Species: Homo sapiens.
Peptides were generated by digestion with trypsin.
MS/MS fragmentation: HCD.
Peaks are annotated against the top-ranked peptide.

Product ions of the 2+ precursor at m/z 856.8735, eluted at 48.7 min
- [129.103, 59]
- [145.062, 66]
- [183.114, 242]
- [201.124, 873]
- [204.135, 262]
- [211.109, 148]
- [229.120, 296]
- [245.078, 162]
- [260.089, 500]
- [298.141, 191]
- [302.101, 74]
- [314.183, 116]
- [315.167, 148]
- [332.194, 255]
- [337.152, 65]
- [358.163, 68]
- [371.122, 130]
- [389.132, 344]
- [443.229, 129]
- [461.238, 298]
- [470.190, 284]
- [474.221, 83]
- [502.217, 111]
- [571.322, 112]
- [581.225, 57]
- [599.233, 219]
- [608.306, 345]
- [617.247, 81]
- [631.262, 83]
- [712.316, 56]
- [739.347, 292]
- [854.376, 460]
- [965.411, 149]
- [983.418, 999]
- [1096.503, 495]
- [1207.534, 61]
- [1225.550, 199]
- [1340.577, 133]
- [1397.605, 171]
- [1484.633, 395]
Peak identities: 983.418 [y8], 201.124 [a2], 260.089 [internal-SGD], 1096.503 [y9], 854.376 [y7], 1484.633 [y13], 608.306 [y5], 389.132 [internal-SGDQ(deam)], 461.238 [y4], 229.120 [b2], 739.347 [y6], 470.190 [b5-H2O], 204.135 [y2], 332.194 [y3], 599.233 [b6-H2O], 1225.550 [y10], 298.141 [b3-H2O], 1397.605 [y12], 245.078 [internal-DQ(deam)], 965.411 [y8-H2O], 211.109 [b2-H2O], 315.167 [y3-NH3], 1340.577 [y11], 443.229 [y4-H2O], 314.183 [y3-H2O], 617.247 [b6], 302.101 [internal-GDQ(deam)], 358.163 [internal-DQ(deam)I], 145.062 [internal-SG], 1207.534 [y10-H2O], 129.103 [y1-H2O], 712.316 [b7-H2O]
Possible sequences:
1. EVSGDQ(deam)IEDMFEQGK (confident, 99%)
Mods: deamidation on Q6
Molecular formula: C71H109N17O30S
Calculated monoisotopic mass: 1711.7247 Da
Bonds covered: 12 of 14
Protein match: Syntaxin-11 (STX11, O75558)
Position in protein: 171-185
Order taken from the database: E1-V2, G14-K15